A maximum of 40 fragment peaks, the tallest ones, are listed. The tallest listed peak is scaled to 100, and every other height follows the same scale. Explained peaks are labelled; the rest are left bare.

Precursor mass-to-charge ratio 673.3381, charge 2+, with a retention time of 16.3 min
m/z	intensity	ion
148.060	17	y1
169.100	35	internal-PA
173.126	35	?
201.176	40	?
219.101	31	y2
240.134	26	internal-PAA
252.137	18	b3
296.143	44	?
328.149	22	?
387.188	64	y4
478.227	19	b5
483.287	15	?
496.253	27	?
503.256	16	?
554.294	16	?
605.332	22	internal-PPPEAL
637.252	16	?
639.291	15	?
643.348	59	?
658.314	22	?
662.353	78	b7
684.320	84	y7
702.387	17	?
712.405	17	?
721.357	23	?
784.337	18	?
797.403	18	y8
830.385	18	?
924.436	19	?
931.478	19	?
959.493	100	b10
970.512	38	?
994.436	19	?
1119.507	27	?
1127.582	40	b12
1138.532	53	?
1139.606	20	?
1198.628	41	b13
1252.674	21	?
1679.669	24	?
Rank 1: GPPPEALPAEPAAE [99%]
PTMs: none
Matched intensity: 47%
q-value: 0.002
Source protein: E3 ubiquitin-protein ligase RNF19B (RNF19B, Q6ZMZ0)
Position in protein: 74-87
Neutral mass: 1344.662 Da

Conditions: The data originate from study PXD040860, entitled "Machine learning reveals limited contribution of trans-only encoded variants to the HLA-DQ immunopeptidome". This one is from Homo sapiens. Experimental condition: run type: fraction series; strain: IHW09075; material: HLA-homozygous B lymphoblastoid cells; medium: RPMI with 15% fetal bovine serum and sodium pyruvate; extract: HLA-DQ-bound peptides (SPVL3 antibody affinity eluate); fraction: RP-HPLC fraction 18. The workflow contained no protease digestion step. Instrument = TripleTOF 5600.